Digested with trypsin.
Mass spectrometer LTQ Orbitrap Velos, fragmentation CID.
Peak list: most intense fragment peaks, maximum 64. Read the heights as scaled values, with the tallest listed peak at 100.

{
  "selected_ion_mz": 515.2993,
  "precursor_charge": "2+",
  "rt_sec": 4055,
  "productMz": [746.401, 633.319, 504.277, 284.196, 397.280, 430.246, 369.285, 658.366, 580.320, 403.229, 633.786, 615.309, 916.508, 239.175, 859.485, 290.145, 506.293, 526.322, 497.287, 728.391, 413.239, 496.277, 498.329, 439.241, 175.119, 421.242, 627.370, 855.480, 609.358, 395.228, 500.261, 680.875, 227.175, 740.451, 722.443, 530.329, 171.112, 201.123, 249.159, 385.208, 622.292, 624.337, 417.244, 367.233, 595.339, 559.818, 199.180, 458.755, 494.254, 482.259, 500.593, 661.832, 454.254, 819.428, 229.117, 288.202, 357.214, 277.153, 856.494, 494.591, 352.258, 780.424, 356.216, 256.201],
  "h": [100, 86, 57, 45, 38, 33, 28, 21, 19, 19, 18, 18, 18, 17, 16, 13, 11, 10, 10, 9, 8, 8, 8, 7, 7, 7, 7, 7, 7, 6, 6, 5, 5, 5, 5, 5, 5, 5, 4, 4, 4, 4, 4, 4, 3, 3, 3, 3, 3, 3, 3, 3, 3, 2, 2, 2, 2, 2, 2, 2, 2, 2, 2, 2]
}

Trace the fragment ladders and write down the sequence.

At charge 2+, a precursor m/z of 515.2993 gives a neutral mass of 1028.584 Da.

We read the y series from the C-terminus, starting from water plus a proton (19.018):
y1 175.119: +156.101 = R
y2 290.145: +115.026 = D
y3 403.229: +113.084 = L/I
y4 504.277: +101.048 = T
y5 633.319: +129.042 = E
y6 746.401: +113.082 = L/I
y7 859.485: +113.084 = L/I
y8 916.508: +57.023 = G
The gap from the last y ion to the whole peptide (MH+) is 113.08, which corresponds to L/I

b ions: N-terminus first, starting mass one proton (1.007):
b2 171.112: +170.105 = a gap that could be A + V, or G + L/I
b3 284.196: +113.084 = L/I
b4 397.280: +113.084 = L/I
b5 526.322: +129.042 = E
b6 627.370: +101.048 = T
b7 740.451: +113.081 = L/I
b8 855.480: +115.029 = D
Going from the last b ion to the whole peptide (MH+ minus water): 156.10 = R

Calculated mass 1028.587 Da; matched peptide IGILETIDR. Telling L from I takes more than these masses.

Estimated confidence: near certain
Marked peaks:
  171.112 b2
  175.119 y1
  199.180 IL-CO internal
  201.123 ID-CO internal
  227.175 IL internal
  229.117 ID internal
  256.201 a3
  284.196 b3
  290.145 y2
  356.216 ILE internal
  369.285 a4
  397.280 b4
  403.229 y3
  413.239 GILE internal
  421.242 y7-H2O²⁺
  430.246 y7²⁺
  458.755 y8²⁺
  498.329 a5
  504.277 y4
  506.293 parent-H2O²⁺
  526.322 b5
  609.358 b6-H2O
  615.309 y5-H2O
  627.370 b6
  633.319 y5
  722.443 b7-H2O
  728.391 y6-H2O
  740.451 b7
  746.401 y6
  855.480 b8
  859.485 y7
  916.508 y8